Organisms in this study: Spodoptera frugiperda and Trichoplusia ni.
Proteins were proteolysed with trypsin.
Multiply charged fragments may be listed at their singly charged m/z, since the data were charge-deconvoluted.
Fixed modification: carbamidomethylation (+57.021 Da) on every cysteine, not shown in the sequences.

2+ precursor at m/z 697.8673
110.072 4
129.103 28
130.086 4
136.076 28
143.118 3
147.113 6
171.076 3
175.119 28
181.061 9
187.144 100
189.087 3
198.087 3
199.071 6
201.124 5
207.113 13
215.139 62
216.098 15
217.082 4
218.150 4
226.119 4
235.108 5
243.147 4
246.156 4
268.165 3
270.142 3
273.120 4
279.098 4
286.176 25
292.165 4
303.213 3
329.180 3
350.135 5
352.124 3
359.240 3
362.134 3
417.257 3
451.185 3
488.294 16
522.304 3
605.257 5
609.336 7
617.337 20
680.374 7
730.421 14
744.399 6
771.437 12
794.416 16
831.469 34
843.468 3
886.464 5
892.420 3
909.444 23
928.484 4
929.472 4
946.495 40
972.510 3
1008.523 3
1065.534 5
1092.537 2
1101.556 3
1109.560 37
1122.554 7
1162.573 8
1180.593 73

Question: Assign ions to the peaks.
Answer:
| m/z | ion |
|---|---|
| 136.076 | imm. Y |
| 175.119 | y1+ |
| 187.144 | a2+ |
| 189.087 | int DT-CO |
| 199.071 | int DT-H2O |
| 207.113 | int AY-CO |
| 215.139 | b2+ |
| 217.082 | int DT |
| 235.108 | int AY |
| 243.147 | int NK |
| 268.165 | b3-H2O+ |
| 279.098 | int YD |
| 286.176 | b3+ |
| 303.213 | y2+ |
| 350.135 | int AYD |
| 417.257 | y3+ |
| 451.185 | int AYDT |
| 488.294 | y4+ |
| 617.337 | y5+ |
| 730.421 | y6+ |
| 831.469 | y7+ |
| 928.484 | y8-H2O+ |
| 929.472 | y8-NH3+ |
| 946.495 | y8+ |
| 1109.560 | y9+ |
| 1180.593 | y10+ |

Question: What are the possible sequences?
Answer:
#1 TLAYDTLEANKR	99%